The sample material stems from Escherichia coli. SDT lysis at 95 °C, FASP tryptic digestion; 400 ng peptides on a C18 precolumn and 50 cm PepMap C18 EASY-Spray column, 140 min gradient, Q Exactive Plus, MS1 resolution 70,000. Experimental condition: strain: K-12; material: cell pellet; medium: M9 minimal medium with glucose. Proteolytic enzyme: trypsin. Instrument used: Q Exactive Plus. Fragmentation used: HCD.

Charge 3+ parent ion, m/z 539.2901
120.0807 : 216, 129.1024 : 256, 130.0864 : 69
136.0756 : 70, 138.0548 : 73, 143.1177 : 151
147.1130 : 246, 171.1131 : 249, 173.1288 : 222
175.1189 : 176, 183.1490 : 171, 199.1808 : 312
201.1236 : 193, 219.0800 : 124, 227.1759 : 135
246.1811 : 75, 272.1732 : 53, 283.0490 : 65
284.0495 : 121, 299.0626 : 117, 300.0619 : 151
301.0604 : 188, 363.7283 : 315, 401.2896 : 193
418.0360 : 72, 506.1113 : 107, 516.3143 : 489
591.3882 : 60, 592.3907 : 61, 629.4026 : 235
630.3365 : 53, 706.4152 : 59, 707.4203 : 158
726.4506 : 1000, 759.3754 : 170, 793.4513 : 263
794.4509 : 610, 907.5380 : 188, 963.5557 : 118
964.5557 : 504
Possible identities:
1) LIAM(+15.99)AENMPIDILR, 80%
2) LIAMAENM(+15.99)PIDILR, 20%
Localization is not certain.
Species: Escherichia coli
Observed mass: 1614.848 Da
Annotation, assuming the first:
mz,ion
726.4506,y6
516.3143,y4
363.7283,y6++
199.1808,a2
629.4026,y5
401.2896,y3
175.1189,y1
759.3754,b7
227.1759,b2
Probably mixed in: LGLSDAFLIK (2+, m/z 538.82): y1 147.1130, b2 171.1131, y5 591.3882, y6 706.4152, y7 793.4513, y9 963.5557